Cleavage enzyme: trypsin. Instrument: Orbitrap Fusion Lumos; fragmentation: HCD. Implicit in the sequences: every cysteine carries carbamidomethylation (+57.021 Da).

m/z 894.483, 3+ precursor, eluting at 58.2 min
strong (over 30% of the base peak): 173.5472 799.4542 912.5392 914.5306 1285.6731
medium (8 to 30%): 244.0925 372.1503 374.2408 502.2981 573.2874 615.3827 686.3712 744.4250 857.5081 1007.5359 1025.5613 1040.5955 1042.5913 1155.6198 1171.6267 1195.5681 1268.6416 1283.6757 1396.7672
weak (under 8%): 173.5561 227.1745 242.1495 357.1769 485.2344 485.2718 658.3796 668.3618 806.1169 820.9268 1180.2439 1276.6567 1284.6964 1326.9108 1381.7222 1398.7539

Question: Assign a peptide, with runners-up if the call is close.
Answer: KSEEVLLLQDQINEQGLEIQNLK
Probability: 0.99

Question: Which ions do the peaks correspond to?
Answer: 227.17 internal LL, 242.15 internal LQ, 244.09 internal QD, 357.18 internal LQD, 372.15 internal QDQ, 374.24 y3, 485.23 internal LQDQ, 485.27 y4-NH3, 502.30 y4, 573.29 b5, 615.38 y5, 658.38 a6, 668.36 b6-H2O, 686.37 b6, 744.43 y6, 799.45 b7, 857.51 y7, 912.54 b8, 914.53 y8, 1025.56 y9-NH3, 1040.60 b9, 1042.59 y9, 1155.62 b10, 1171.63 y10, 1268.64 y11-NH3, 1283.68 b11, 1285.67 y11, 1381.72 y12-NH3, 1396.77 b12, 1398.75 y12

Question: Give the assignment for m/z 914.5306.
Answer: The ion y8 accounts for m/z 914.5306: the last 8 residues (GLEIQNLK), charge 1+.